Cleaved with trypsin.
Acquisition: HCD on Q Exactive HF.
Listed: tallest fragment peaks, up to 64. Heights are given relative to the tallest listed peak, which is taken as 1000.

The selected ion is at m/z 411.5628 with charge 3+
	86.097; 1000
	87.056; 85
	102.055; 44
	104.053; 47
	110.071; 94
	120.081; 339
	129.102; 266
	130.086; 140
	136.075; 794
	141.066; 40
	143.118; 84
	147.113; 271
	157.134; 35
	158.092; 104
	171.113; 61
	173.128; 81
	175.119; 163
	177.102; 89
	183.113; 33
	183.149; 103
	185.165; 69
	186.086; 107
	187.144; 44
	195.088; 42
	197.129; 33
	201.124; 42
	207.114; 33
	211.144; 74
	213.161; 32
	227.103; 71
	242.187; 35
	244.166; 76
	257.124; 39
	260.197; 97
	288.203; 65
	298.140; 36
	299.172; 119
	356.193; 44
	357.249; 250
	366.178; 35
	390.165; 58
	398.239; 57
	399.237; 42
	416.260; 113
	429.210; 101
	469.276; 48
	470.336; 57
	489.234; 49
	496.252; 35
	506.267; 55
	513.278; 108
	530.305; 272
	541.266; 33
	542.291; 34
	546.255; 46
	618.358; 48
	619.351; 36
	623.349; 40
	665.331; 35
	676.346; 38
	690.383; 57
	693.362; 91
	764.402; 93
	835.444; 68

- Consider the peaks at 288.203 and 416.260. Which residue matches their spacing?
  Taking the difference yields 128.057, in agreement with glutamine (Q), residue mass 128.059.

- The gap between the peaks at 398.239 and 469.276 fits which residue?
  Gap: 71.037 | Match: alanine (A) | Residue mass: 71.037

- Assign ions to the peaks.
  86.097 L/I immonium, 136.075 Y immonium, 530.305 y4, 175.119 y1, 299.172 b3, 416.260 y3, 513.278 y4-NH3, 186.086 b2, 158.092 a2, 764.402 y6, 693.362 y5, 87.056 a1, 143.118 internal-VA-CO, 185.165 internal-IV-CO, 835.444 y7, 288.203 y2, 171.113 internal-VA, 398.239 b4, 469.276 b5, 356.193 internal-NQL, 399.237 y3-NH3, 676.346 y5-NH3, 213.161 internal-IV

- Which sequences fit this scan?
  NAIVAAYNQLR
Match probability: 99%

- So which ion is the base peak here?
  The annotation at m/z 86.097 is L/I immonium, which stands for the immonium ion of leucine or isoleucine.

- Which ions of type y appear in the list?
  y1, y2, y3, y4, y5, y6 and y7.